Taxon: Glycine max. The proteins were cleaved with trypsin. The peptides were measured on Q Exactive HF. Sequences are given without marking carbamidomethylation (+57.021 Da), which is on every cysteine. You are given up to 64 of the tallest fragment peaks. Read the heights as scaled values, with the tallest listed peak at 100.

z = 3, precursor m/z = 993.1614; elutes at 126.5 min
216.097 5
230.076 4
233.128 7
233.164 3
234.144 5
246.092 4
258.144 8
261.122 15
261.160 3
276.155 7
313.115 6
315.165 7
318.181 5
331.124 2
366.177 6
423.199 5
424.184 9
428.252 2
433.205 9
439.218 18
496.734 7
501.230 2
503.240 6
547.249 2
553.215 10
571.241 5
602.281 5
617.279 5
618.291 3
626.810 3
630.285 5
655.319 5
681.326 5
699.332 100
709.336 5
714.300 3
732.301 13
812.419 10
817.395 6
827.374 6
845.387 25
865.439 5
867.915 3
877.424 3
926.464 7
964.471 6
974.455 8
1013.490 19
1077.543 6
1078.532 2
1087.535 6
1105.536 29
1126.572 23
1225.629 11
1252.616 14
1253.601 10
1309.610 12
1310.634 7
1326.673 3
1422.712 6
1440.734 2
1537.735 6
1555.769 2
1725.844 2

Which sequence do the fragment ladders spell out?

The uncharged mass of the precursor at m/z 993.1614 (3+) is 2976.462 Da.

From the C-terminus, the y series, with water plus one proton (19.018) as its origin:
y2 276.155: +257.137 = possibly E + K, or R + T
y3 439.218: +163.063 = Y
y4 602.281: +163.063 = Y
y5 699.332: +97.051 = P
y6 812.419: +113.087 = L/I
y7 926.464: +114.045 = N
y8 1013.490: +87.026 = S
y9 1126.572: +113.082 = L/I
y10 1225.629: +99.057 = V
y11 1326.673: +101.044 = T
y12 1440.734: +114.061 = N
y13 1555.769: +115.035 = D
Remaining mass between the last y ion and MH+: 1421.70 = a gap, not read here

With a proton (1.007) as the starting point, the b ladder from the N-terminus reads:
b ion 366.177: +365.170 = a gap, not read here
b ion 503.240: +137.063 = H
b ion 617.279: +114.039 = N
b ion 732.301: +115.022 = D
b ion 845.387: +113.086 = L/I
b ion 1105.536: +260.149 = possibly F + L/I
b ion 1252.616: +147.080 = F
b ion 1422.712: +170.096 = possibly A + V, or G + L/I
b ion 1537.735: +115.023 = D

Together the steps give (365.170 Da)HNDL(260.149 Da)F(170.096 Da)DNTVLSNLPYY(257.137 Da), with each open stretch written as its mass. Mass does not tell L from I, so L stands for either.

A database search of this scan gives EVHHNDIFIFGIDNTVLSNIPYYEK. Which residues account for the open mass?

EVH accounts for the 365.170 gap (calc. 365.170).
FI accounts for the 260.149 gap (calc. 260.152).
GI accounts for the 170.096 gap (calc. 170.106).
EK accounts for the 257.137 gap (calc. 257.138).
Its calculated mass is 2976.466 Da, and the precursor gives 2976.462.

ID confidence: secure
Peak labels:
internal NT	216.10
internal ND	230.08
internal PY-CO	233.13
internal IF-CO	233.16
y2-H2O+	258.14
internal PY	261.12
internal IF	261.16
y2+	276.16
internal DNT-H2O	313.12
internal NTV	315.17
internal IFG	318.18
internal DNT	331.12
b3+	366.18
b7++	423.20
internal PYY	424.18
internal NTVL	428.25
internal FGID	433.21
y3+	439.22
b8++	496.73
b4+	503.24
y4+	602.28
b5+	617.28
b10-NH3++	618.29
b10++	626.81
b11++	655.32
y5-H2O+	681.33
y5+	699.33
b6-H2O+	714.30
b6+	732.30
y6+	812.42
b14-H2O++	817.40
b7-H2O+	827.37
b7+	845.39
b15-H2O++	867.92
y7+	926.46
b8-H2O+	974.46
y8+	1013.49
a9+	1077.54
b9-H2O+	1087.54
b9+	1105.54
y9+	1126.57
y10+	1225.63
b10+	1252.62
b11+	1309.61
y11+	1326.67
b12+	1422.71
y12+	1440.73
b13+	1537.74
y13+	1555.77
y15+	1725.84